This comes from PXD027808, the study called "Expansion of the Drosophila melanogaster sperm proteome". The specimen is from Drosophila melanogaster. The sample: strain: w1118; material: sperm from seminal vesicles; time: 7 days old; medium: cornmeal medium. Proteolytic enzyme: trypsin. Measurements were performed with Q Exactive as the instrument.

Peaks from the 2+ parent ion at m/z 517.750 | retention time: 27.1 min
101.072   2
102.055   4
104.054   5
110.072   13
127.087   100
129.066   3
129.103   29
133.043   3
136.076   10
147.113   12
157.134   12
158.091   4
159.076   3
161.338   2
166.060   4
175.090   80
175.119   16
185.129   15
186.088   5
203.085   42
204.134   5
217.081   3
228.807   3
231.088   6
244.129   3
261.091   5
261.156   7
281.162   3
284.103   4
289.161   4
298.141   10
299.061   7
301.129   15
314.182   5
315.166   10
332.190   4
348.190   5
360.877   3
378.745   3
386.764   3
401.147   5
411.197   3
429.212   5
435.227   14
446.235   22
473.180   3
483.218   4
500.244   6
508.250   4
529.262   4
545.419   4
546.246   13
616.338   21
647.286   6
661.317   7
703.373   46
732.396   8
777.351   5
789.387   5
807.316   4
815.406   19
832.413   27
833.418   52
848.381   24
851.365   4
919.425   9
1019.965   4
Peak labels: y1 +K 147.113, y2 +G 204.134, y3 +Q 332.190, y4 +N 446.235, y6 +VA 616.338, y7 +S 703.373, y8 +E 832.413, b2 +AM 203.085, y1-18 129.103, y3-18 314.182, y3-17 315.166, y4-17 429.212, y5-17 500.244, b4-18 401.147, a2 175.090, immonium Q 101.072, immonium E 102.055, immonium M 104.054
Proposed peptide: AMESVANQGK
Assignment confidence: high, 99%
Mods: none | Formula: C41H71N13O16S | Calculated monoisotopic mass: 1033.4862 Da | Share of listed intensity explained: 41% | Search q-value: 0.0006 | Taxon: Drosophila melanogaster